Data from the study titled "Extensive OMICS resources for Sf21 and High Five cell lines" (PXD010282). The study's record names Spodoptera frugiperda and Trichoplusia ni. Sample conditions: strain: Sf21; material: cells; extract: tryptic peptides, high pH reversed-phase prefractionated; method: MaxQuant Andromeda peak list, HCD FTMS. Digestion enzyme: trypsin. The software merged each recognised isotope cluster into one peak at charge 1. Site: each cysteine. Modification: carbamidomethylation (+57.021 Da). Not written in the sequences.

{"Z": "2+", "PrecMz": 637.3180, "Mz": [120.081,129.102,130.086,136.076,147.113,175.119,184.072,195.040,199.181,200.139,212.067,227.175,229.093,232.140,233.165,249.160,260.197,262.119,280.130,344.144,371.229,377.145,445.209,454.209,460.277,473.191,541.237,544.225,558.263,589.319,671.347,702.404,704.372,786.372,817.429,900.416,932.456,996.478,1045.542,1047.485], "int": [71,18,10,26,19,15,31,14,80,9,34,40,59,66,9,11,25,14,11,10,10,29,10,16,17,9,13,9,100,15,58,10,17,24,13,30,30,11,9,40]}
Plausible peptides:
- NNIDDIEAELK (confidence 99%)
Formula: C53H88N14O22
Cleavages seen: 8 of 10
Ion assignments:
229.093,b2
212.067,b2-NH3
932.456,y8
260.197,y2
147.113,y1
129.102,y1-H2O
460.277,y4
589.319,y5
817.429,y7
344.144,int(IDD)
371.229,y3-H2O
702.404,y6
130.086,y1-NH3
1045.542,y9
473.191,int(DDIE)